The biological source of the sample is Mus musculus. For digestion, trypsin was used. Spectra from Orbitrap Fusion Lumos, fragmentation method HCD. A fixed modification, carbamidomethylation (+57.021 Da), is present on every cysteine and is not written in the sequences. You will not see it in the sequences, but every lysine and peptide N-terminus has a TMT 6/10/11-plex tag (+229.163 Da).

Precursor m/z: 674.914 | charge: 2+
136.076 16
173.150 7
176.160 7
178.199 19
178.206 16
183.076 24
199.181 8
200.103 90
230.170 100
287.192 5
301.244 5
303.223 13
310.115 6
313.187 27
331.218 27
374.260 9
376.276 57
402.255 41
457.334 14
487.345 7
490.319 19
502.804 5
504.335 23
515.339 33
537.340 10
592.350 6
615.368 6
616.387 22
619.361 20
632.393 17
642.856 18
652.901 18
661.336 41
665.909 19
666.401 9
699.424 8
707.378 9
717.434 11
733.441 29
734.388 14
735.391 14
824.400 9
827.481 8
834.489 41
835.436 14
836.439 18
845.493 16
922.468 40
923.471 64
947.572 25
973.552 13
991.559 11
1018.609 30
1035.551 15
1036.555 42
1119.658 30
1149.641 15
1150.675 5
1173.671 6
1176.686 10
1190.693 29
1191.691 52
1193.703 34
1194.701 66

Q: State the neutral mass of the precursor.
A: 1347.813 Da, i.e. (m/z − 1.00728) × 2.

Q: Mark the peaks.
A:
376.276 → y1
504.335 → y2
632.393 → y3
733.441 → y4
834.489 → y5
947.572 → y6
1018.609 → y7
331.218 → b1
402.255 → b2
515.339 → b3
616.387 → b4
717.434 → b5
845.493 → b6
973.552 → b7
615.368 → y3-NH3
699.424 → b5-H2O
827.481 → b6-H2O
303.223 → a1
374.260 → a2
487.345 → a3
665.909 → parent-H2O 2+
666.401 → parent-NH3 2+
230.170 → whole tag

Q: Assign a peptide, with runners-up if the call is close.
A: TALTTQQK - 0.99

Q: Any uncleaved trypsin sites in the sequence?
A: No, none.

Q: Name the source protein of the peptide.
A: Acyl-protein thioesterase 1 (Lypla1, P97823), residues 128 to 135.

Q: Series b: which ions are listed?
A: b1, b2, b3, b4, b5, b6 and b7.

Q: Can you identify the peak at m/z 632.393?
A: The ion y3 accounts for m/z 632.393: the last 3 residues (QQK), charge 1+.